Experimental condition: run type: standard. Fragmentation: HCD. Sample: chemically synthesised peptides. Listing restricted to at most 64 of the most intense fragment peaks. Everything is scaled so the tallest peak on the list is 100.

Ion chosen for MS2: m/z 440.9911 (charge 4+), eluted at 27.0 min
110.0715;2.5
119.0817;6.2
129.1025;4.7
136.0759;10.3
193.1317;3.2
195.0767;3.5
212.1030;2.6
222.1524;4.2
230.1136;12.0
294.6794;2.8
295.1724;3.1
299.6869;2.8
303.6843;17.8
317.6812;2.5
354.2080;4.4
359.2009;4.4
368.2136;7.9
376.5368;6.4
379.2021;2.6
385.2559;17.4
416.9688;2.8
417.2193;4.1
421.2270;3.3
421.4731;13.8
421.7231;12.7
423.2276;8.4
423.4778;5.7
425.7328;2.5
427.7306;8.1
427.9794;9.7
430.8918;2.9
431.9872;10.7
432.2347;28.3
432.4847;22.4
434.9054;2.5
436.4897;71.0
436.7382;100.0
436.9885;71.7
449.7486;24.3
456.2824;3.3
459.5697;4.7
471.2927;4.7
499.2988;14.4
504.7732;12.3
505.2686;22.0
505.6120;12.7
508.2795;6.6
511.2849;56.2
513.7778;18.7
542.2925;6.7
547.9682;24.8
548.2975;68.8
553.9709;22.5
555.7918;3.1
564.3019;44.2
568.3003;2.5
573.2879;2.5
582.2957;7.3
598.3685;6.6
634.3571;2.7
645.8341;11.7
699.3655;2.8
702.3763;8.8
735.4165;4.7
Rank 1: TQKLYTQYHVNPLR [99%]
Mods: none
Formula: C80H125N23O22
Monoisotopic mass: 1759.9370 Da
Intensity explained: 68%
Precursor neutral mass: 1759.935 Da
Order taken from the database: P12-R14
Ion assignments: 110.0715 [imm(H)] | 136.0759 [imm(Y)] | 193.1317 [y3(2+)] | 212.1030 [b2-18] | 230.1136 [b2] | 299.6869 [y5(2+)] | 317.6812 [b5(2+)] | 359.2009 [b6-18(2+)] | 368.2136 [y6(2+)] | 376.5368 [y9(3+)] | 385.2559 [y3] | 423.2276 [b7-18(2+)] | 430.8918 [y10(3+)] | 432.2347 [b7(2+)] | 436.4897 [p-18(4+)] | 436.7382 [p-17(4+)] | 436.9885 [p-17(4+)+i] | 449.7486 [y7(2+)] | 459.5697 [b11(3+)] | 471.2927 [b4] | 499.2988 [y4] | 505.2686 [y8-17(2+)] | 511.2849 [y12(3+)] | 513.7778 [y8(2+)] | 553.9709 [y13(3+)] | 555.7918 [y9-17(2+)] | 564.3019 [y9(2+)] | 573.2879 [b9-18(2+)] | 582.2957 [b9(2+)] | 598.3685 [y5] | 634.3571 [b5] | 645.8341 [y10(2+)] | 702.3763 [y11(2+)]